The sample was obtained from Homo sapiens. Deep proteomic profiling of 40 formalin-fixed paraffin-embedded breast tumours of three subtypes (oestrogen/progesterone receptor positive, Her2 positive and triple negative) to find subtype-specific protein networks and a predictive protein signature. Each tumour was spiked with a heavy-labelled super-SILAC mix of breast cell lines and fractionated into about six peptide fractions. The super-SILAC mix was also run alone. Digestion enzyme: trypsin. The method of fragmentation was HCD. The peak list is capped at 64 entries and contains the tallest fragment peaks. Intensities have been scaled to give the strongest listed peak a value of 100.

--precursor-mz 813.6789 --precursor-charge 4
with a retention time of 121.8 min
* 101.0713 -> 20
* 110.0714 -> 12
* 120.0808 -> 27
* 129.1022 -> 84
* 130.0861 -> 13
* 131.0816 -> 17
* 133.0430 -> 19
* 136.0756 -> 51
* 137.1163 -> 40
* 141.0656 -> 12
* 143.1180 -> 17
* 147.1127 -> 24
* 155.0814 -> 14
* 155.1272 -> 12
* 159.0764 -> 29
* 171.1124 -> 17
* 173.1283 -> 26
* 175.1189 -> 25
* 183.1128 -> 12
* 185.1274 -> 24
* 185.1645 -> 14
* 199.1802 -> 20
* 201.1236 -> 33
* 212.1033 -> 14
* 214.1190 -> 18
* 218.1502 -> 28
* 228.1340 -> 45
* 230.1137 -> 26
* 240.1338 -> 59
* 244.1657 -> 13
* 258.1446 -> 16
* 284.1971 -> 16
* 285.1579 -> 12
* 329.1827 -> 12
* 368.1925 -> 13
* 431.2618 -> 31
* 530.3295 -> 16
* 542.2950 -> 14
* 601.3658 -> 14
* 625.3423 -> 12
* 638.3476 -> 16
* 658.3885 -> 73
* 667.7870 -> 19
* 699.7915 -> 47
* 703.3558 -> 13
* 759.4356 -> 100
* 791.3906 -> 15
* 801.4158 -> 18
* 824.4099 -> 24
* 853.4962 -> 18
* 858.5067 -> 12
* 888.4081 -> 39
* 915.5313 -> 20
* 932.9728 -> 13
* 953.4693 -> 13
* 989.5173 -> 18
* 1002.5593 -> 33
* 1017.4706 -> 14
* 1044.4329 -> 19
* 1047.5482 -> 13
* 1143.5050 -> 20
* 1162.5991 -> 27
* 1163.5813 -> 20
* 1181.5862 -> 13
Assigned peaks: 147.1127: y1 +K, 218.1502: y2 +A, 431.2618: y4 +NV, 530.3295: y5 +V, 601.3658: y6 +A, 658.3885: y7 +G, 759.4356: y8 +T, 858.5067: y9 +V, 915.5313: y10 +G, 1002.5593: y11 +S, 1162.5991: y12 +C(+57.02), 932.9728: y19^2, 989.5173: y20^2 +L, 159.0764: b2 +GT, 258.1446: b3 +V, 129.1022: y1-18, 130.0861: y1-17, 201.1236: y2-17, 141.0656: b2-18, 240.1338: b3-18, 368.1925: b4-18, 131.0816: a2, 212.1033: TGA-18 internal, 228.1340: GAV internal, 230.1137: TGA internal, 285.1579: AVN internal, 329.1827: TVQ internal, 101.0713: imm. Q, 133.0430: imm. C(cam)
Ranking:
#1 GTVQTGVDTSKTVLTGTKDTVC(+57.02)SGVTGAVNVAK | 0.90
Formula: C135H235N39O51S; Monoisotopic mass: 3250.6715 Da; Mass error: +4.6 ppm; Species: Homo sapiens; Precursor neutral mass: 3250.686 Da; Residues whose order the peaks leave open: G1-T2, Q4-V13, T15-V21, N30-V31